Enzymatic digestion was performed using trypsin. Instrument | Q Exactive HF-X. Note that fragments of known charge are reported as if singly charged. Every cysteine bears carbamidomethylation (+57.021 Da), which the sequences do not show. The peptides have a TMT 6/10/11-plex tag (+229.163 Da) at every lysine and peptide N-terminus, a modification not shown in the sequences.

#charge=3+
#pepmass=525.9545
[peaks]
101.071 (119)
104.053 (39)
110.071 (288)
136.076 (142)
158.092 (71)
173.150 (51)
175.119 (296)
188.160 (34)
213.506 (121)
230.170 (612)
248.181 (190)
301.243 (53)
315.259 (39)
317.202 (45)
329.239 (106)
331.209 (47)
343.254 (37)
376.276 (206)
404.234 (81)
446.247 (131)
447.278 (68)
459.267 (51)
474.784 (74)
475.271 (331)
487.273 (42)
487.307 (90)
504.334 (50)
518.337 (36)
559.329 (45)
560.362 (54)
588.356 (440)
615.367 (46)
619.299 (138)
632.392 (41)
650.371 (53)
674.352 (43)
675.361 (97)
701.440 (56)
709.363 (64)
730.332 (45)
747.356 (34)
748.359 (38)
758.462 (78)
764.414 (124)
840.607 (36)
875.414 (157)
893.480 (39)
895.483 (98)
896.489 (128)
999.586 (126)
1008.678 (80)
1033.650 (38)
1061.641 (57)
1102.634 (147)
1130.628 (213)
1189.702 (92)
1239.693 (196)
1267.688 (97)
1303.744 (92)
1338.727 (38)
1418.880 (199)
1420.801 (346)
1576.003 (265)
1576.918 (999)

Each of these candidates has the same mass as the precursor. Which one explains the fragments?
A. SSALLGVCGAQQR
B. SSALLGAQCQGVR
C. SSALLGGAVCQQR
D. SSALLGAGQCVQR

B
Looking at matched b and y ions, we get 8 for A, 12 for B, 8 for C and 9 for D.

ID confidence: secure, 99%
Interpreted peaks:
y1	175.119
y3	331.209
y4	459.267
y5	619.299
y6	747.356
y8	875.414
b1	317.202
b2	404.234
b3	475.271
b4	588.356
b5	701.440
b6	758.462
y1-NH3	158.092
y6-NH3	730.332
a3	447.278
a4	560.362
imm(Q)	101.071
cleaved tag	230.170